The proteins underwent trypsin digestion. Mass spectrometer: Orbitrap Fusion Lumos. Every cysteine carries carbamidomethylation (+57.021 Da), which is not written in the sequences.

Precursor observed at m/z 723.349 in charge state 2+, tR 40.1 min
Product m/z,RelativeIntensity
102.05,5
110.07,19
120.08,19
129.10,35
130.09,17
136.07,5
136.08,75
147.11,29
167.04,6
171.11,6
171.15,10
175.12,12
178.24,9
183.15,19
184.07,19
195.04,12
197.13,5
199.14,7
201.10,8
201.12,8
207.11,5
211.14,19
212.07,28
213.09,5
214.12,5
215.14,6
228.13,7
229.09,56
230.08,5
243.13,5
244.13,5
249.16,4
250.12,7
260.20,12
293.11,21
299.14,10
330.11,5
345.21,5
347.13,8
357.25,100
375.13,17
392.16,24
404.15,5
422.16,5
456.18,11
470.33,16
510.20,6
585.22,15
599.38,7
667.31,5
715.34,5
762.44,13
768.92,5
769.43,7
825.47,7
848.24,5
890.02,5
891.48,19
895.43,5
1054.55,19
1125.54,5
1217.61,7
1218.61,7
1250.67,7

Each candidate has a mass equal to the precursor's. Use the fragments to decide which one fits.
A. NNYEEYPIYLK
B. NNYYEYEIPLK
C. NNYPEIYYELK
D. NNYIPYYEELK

B

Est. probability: 99%
Marked peaks:
y3+: 357.25
imm(Y): 136.08
b2+: 229.09
y1-H2O+: 129.10
y1+: 147.11
b2-NH3+: 212.07
b3+: 392.16
internal YE: 293.11
y8+: 1054.55
internal IP: 211.14
y7+: 891.48
internal IP-CO: 183.15
b3-NH3+: 375.13
y1-NH3+: 130.09
y4+: 470.33
internal YEYE: 585.22
y6+: 762.44
y2+: 260.20
internal YYE: 456.18
a2+: 201.10
y9+ isotope: 1218.61
y5+: 599.38
y9+: 1217.61
internal EI-CO: 215.14
imm(E): 102.05
internal EYE: 422.16
internal EI: 243.13
internal EYE-H2O: 404.15